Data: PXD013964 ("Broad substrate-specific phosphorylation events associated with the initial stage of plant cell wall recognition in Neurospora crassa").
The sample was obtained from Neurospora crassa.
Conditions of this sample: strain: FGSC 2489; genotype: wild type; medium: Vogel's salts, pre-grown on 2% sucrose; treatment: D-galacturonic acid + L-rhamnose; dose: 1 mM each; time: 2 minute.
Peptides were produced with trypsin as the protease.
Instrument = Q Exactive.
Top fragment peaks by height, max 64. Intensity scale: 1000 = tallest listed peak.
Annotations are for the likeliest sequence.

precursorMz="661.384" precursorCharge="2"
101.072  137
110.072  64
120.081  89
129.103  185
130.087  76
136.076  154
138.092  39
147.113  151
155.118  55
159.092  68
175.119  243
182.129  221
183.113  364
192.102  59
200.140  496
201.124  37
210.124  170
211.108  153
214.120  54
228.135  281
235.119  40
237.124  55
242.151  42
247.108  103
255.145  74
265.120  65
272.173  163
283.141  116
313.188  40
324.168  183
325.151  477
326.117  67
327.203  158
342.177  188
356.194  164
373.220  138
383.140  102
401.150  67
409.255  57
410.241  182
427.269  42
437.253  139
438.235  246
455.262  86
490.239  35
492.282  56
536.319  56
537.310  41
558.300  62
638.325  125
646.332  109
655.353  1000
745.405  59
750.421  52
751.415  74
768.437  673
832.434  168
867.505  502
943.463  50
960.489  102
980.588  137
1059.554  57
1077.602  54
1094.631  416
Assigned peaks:
175.119	y1
373.220	y3
558.300	y5
655.353	y6
768.437	y7
867.505	y8
980.588	y9
1094.631	y10
228.135	b2
342.177	b3
455.262	b4
356.194	y3-NH3
638.325	y6-NH3
750.421	y7-H2O
751.415	y7-NH3
1077.602	y10-NH3
210.124	b2-H2O
211.108	b2-NH3
324.168	b3-H2O
325.151	b3-NH3
437.253	b4-H2O
438.235	b4-NH3
536.319	b5-H2O
101.072	a1
200.140	a2
427.269	a4
214.120	VN internal
283.141	PGQ internal
327.203	VNL internal
Top hit: QVNLVLPGQPTR 98%
Modifications: none | Formula: C58H100N18O17 | Share of listed intensity explained: 67% | Cleavages seen: 8 of 11 | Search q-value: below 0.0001 | Protein's organism: Neurospora crassa | Precursor neutral mass: 1320.753 Da | Residues the ladder does not order: Q1-V2, G8-Q9, P10-T11